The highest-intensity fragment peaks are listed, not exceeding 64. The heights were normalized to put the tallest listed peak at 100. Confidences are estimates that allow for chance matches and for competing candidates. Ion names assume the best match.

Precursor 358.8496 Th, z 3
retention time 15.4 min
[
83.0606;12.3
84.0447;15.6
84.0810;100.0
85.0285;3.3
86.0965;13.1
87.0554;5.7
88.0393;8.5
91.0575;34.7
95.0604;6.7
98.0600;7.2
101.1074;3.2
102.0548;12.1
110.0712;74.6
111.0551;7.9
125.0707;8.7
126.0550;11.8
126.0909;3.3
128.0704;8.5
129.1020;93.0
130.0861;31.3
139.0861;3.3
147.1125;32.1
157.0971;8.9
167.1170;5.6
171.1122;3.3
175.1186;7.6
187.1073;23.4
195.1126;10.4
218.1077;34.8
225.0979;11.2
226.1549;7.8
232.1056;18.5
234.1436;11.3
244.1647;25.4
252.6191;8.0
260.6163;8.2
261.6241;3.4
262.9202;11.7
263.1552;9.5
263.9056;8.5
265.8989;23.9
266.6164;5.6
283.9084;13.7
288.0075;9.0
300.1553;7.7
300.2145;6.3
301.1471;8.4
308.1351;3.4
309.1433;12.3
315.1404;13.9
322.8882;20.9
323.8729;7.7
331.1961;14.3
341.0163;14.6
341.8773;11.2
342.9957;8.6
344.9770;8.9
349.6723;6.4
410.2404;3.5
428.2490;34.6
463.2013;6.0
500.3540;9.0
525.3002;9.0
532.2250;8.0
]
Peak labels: y1 +K (147.1125), y2 +S (234.1436), y3 +P (331.1961), y4 +P (428.2490), y5 +P (525.3002), y5 2+ (263.1552), b2 +HS (225.0979), b4 +TH (463.2013), b4 2+ (232.1056), y1-H2O (129.1020), y1-NH3 (130.0861), y3-H2O 2+ (157.0971), y4-H2O (410.2404), b3-H2O (308.1351), b5-H2O (532.2250), b5-H2O 2+ (266.6164), b6-H2O 2+ (315.1404), imm(K-NH3) (84.0810), imm(K) (101.1074), imm(H) (110.0712)
What it could be:
1. HSTHSPPPSK [secure, 99%]
Elemental formula: C46H71N15O15; Theoretical neutral mass: 1073.5254 Da; Error: +1.5 ppm; Explained intensity: 50%; Protein's organism: Saccharomyces cerevisiae; Observed mass: 1073.527 Da

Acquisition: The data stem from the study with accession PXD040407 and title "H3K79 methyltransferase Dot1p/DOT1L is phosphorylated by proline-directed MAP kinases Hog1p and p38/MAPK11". This one is from Saccharomyces cerevisiae. The study maps sites on the H3K79 methyltransferase Dot1p that are phosphorylated by the MAP kinase Hog1p, using in vitro kinase assays with dead-kinase controls (Hog1p-K52R, Hog1p-D144A) to rule out co-purified kinases. This entry holds one run: Dot1p purified from a yeast hog1 slt2 double-knockout strain. Conditions of this sample: material: purified Dot1p protein (gel band). Proteolysis: trypsin. The mass spectrometer used for acquisition was Q Exactive HF.